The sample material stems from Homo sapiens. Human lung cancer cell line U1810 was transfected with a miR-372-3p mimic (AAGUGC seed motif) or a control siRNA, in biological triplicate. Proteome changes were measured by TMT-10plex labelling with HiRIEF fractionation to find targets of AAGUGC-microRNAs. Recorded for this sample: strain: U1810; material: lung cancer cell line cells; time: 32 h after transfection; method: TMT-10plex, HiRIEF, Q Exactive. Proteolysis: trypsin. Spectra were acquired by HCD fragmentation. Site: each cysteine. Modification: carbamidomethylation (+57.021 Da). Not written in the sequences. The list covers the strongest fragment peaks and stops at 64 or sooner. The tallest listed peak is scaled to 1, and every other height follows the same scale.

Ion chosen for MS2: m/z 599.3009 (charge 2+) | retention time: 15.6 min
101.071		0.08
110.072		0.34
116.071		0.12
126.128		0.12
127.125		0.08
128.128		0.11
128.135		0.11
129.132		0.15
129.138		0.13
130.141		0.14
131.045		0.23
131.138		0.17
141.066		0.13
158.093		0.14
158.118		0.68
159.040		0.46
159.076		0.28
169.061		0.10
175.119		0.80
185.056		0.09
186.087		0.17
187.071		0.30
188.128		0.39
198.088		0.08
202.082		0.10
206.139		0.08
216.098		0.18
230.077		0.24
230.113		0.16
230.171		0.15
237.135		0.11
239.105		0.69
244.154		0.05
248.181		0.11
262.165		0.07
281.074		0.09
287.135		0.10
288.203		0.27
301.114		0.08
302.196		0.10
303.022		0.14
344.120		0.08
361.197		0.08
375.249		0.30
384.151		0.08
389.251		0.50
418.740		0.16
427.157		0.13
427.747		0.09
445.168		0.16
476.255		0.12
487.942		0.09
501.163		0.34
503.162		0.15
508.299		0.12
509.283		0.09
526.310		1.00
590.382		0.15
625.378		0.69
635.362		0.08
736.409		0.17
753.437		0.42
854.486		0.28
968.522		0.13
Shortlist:
  (carb)-DANTQVHTLR [0.99]
Modified residues: carbamylation on the N-terminus; Calculated mass: 1196.5898 Da; Precursor error: -2.1 ppm; Cleavages seen: 9 of 9; Protein match: Formin-like protein 2 (FMNL2, Q96PY5); Position in protein: 443-452; Neutral mass: 1196.587 Da; Residues whose order the peaks leave open: none
Peak identities:
y1 +R: 175.119
y2 +L: 288.203
y3 +T: 389.251
y4 +H: 526.310
y5 +V: 625.378
y6 +Q: 753.437
y7 +T: 854.486
y7++: 427.747
y8 +N: 968.522
b1 +(carb)-D: 159.040
b2 +A: 230.077
b3 +N: 344.120
b4 +T: 445.168
y1-NH3: 158.093
y4-H2O: 508.299
y4-NH3: 509.283
y6-NH3: 736.409
y7-H2O++: 418.740
y8-NH3++: 476.255
b4-H2O: 427.157
a1: 131.045
a2: 202.082
internal AN: 186.087
internal NT-H2O: 198.088
internal NT: 216.098
internal TQ: 230.113
internal VH: 237.135
internal ANT: 287.135
imm(Q): 101.071
imm(H): 110.072